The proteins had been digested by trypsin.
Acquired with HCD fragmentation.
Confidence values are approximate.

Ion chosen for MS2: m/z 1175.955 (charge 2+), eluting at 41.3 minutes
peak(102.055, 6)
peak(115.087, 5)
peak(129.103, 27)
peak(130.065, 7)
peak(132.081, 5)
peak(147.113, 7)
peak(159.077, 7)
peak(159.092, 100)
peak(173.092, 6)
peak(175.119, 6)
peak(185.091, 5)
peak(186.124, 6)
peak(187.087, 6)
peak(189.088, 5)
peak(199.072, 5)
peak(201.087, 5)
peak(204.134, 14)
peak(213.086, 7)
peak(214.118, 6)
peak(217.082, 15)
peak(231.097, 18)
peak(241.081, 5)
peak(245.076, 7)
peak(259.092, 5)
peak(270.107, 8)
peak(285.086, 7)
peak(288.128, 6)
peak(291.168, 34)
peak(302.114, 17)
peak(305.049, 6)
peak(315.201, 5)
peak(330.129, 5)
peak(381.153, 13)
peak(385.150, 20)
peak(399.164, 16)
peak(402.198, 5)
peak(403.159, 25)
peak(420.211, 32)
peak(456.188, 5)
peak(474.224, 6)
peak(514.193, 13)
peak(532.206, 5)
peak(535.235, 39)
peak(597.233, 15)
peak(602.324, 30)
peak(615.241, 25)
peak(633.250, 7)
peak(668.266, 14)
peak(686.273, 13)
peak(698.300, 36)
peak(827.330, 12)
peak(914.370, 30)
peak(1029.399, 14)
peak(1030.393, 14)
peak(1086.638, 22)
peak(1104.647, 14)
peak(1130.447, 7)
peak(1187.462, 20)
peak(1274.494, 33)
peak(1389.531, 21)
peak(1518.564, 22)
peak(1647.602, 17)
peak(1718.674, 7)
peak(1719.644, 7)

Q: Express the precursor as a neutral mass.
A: Subtract 1.00728 from the m/z and multiply the result by 2: 2349.895 Da.

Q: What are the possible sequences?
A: {"ETWDTAEEDSGTDSEYDESGK": 0.99}

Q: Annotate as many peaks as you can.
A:
y1 147.113
y2 204.134
y3 291.168
y4 420.211
y5 535.235
y6 698.300
y7 827.330
y8 914.370
y9 1029.399
y10 1130.447
y11 1187.462
y12 1274.494
y13 1389.531
y14 1518.564
y15 1647.602
y16 1718.674
b2 231.097
b4 532.206
b5 633.250
y1-H2O 129.103
y2-H2O 186.124
y4-H2O 402.198
b2-H2O 213.086
b3-H2O 399.164
b4-H2O 514.193
b5-H2O 615.241
b6-H2O 686.273
a1 102.055
internal-GT 159.077
internal-TA 173.092
internal-DT-CO 189.088
internal-DT-H2O 199.072
internal-AE 201.087
internal-DT 217.082
internal-EE-H2O 241.081
internal-ED 245.076
internal-EE 259.092
internal-WD 302.114
internal-AEE 330.129
internal-TWD-H2O 385.150
internal-TWD 403.159
immonium W 159.092
y9 isotope 1030.393

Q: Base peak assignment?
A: Ion immonium W is the peak at m/z 159.092: the immonium ion of tryptophan.

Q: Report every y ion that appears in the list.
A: y1, y2, y3, y4, y5, y6, y7, y8, y9, y10, y11, y12, y13, y14, y15 and y16.